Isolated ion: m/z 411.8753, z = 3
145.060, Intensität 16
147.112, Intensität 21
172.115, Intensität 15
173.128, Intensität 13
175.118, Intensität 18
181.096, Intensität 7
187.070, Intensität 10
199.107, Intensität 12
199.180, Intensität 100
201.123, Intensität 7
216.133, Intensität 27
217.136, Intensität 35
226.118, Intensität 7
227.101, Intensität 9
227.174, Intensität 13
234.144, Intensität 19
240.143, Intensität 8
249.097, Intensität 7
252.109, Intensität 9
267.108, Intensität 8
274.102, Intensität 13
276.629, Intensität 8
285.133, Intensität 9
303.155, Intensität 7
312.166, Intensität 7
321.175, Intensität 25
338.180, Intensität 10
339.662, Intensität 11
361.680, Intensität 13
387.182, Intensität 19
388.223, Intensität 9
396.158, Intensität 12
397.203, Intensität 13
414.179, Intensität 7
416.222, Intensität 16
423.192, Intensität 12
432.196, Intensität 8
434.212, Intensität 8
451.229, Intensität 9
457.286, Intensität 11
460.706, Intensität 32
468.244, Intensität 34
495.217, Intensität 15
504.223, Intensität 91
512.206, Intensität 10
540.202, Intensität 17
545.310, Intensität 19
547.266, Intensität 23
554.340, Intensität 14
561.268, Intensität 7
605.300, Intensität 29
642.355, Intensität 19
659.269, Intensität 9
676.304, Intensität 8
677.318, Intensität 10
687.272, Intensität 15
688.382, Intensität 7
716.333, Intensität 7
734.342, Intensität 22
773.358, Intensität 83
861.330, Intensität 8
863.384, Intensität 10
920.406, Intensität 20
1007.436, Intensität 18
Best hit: LISGEEHFSSK (0.99)
Modifications: none
Calculated mass: 1232.6037 Da
Precursor error: +0.3 ppm
Share of listed intensity explained: 55%
Species: Homo sapiens
Order not shown by the fragments: none
Matched peaks: 145.060 is int(SG), 147.112 is y1, 173.128 is int(IS-CO), 187.070 is int(GE), 199.180 is a2, 201.123 is int(IS), 216.133 is y2-H2O, 227.174 is b2, 234.144 is y2, 249.097 is int(EH-H2O), 267.108 is int(EH), 274.102 is int(SGE), 285.133 is int(HF), 303.155 is y5^2, 321.175 is y3, 387.182 is int(ISGE), 423.192 is y7-H2O^2, 432.196 is y7^2, 460.706 is y8^2, 468.244 is y4, 495.217 is y9-H2O^2, 504.223 is y9^2, 605.300 is y5, 716.333 is y6-H2O, 734.342 is y6, 863.384 is y7, 920.406 is y8, 1007.436 is y9

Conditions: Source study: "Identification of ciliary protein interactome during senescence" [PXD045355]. Origin (species): Homo sapiens. Recorded for this sample: strain: RPTEC/TERT1; material: renal proximal tubular epithelial cells; genotype: APEX2 only; extract: streptavidin enrichment of biotinylated proteins. For digestion, trypsin was used. Spectrometer: Q Exactive.